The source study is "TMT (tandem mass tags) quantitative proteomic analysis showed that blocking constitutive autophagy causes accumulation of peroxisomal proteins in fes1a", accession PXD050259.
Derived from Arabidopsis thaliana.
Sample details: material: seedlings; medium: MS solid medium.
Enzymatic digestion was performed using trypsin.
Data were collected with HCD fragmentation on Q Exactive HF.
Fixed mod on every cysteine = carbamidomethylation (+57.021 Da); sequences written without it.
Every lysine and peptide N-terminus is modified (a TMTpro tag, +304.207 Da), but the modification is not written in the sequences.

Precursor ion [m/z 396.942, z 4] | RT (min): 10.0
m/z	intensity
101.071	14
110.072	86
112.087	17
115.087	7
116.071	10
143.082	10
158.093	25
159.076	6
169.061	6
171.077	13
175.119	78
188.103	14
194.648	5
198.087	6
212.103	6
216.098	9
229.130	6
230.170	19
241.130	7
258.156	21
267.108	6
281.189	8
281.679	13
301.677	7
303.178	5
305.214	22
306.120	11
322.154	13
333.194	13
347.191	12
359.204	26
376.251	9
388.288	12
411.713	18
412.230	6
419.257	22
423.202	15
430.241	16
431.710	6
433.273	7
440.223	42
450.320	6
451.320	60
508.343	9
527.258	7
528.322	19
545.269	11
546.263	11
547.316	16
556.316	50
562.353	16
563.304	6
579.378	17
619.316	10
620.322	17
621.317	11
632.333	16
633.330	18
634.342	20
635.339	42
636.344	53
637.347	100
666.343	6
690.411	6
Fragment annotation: 175.12 y1, 322.15 y2, 423.20 y3, 212.10 y3(2+), 419.26 b1, 556.32 b2, 347.19 b3(2+), 411.71 b4(2+), 440.22 b5(2+), 546.26 b7(2+), 158.09 y1-NH3, 258.16 y2-CH4SO, 359.20 y3-CH4SO, 430.24 y4-CH4SO, 545.27 y5-CH4SO, 431.71 b5-NH3(2+), 528.32 a2, 110.07 imm H, 112.09 imm R-NH3, 305.21 whole tag
Peptide matches:
- NHHEGPDATM[+15.9949]R - 0.99
Molecular formula: C58[13C]7H102N20[15N]2O22S
Monoisotopic mass: 1583.7435 Da
Explained intensity: 44%
Bonds covered: 9 of 10
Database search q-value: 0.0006
Precursor neutral mass: 1583.739 Da
Residues whose order the peaks leave open: P6-D7